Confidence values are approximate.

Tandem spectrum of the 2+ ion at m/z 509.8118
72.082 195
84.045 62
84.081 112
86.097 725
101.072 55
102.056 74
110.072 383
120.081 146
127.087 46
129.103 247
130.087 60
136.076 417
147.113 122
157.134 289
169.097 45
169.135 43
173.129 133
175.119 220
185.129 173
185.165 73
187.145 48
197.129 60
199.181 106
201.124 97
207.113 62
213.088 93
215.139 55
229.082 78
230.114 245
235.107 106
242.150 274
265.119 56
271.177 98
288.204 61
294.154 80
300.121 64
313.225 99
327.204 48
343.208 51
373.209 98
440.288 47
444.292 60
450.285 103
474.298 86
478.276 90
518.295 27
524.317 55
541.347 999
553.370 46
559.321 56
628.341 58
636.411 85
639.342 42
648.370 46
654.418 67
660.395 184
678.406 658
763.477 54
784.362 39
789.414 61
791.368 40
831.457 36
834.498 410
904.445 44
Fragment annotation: y1 at 175.119, y2 at 288.204, y4 at 444.292, y5 at 541.347, y5++ at 271.177, y6 at 678.406, y8 at 834.498, y9++ at 474.298, b2 at 185.129, b3 at 242.150, b5 at 478.276, y5-NH3 at 524.317, a2 at 157.134, a5 at 450.285, internal-GVH at 294.154, Imm-V at 72.082, Imm-L/I at 86.097, Imm-H at 110.072
Putative peptide: ALGVHPGVLR (prob. 0.99)
PTMs: none | Elemental formula: C46H79N15O11 | Monoisotopic mass: 1017.6083 Da | Bond coverage: 8 of 9 | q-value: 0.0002

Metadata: The sample is from Sordaria macrospora. Sample details: material: mycelium; medium: biomalt maize medium (BMM), liquid; time: 3 days growth; extract: anti-TagRFP-T pulldown, in-gel tryptic digest. The protein sample was treated with trypsin for digestion. Acquisition instrument: Q Exactive HF. Fragment peaks have been charge-reduced to 1+ wherever their charge could be determined.